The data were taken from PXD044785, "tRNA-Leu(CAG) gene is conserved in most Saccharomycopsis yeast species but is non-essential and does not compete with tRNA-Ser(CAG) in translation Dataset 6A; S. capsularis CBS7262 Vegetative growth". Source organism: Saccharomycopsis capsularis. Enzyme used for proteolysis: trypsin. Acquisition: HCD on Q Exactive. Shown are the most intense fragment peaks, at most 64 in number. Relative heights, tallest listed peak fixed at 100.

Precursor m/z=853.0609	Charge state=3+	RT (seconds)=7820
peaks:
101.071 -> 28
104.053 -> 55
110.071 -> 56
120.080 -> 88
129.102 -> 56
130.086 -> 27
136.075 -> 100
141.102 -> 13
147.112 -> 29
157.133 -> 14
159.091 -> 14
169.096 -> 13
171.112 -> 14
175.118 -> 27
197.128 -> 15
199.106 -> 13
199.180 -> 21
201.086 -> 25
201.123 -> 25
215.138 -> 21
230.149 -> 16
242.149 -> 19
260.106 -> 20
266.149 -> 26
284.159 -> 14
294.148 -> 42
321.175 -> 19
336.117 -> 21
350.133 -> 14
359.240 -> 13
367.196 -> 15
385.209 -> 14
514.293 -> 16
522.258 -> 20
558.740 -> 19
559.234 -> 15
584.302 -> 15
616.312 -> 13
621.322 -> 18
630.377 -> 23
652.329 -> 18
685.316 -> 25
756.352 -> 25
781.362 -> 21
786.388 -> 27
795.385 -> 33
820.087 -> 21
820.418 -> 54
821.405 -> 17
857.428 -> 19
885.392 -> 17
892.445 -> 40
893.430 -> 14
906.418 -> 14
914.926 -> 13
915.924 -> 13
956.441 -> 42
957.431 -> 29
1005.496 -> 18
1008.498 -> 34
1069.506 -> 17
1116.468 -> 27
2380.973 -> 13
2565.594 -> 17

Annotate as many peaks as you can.
y(1): 147.112
y(2): 294.148
y(4): 522.258
y(5): 685.316
y(6): 756.352
y(7): 885.392
y(8): 956.441
y(9): 1069.506
b(6): 652.329
b(7): 781.362
b(10): 1116.468
b(10)++: 558.740
y(1)-H2O: 129.102
y(1)-NH3: 130.086
y(2)-CH4SO: 230.149
y(5)-CH4SO: 621.322
y(7)-CH4SO: 821.405
YGD internal: 336.117
EYG internal: 350.133
IAEA internal: 385.209
immonium Q: 101.071
immonium M: 104.053
immonium H: 110.071
immonium Y: 136.075

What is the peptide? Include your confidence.
MVHNGIEYGDMQLIAEAYDIM(ox)K
Chance of being right: 99%
Could also be: -

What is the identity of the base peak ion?
The signal at m/z 136.075 corresponds to immonium Y, namely the immonium ion of tyrosine.

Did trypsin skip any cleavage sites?
Zero missed sites.

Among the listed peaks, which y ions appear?
y1, y2, y4, y5, y6, y7, y8 and y9.

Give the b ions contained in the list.
b6, b7 and b10.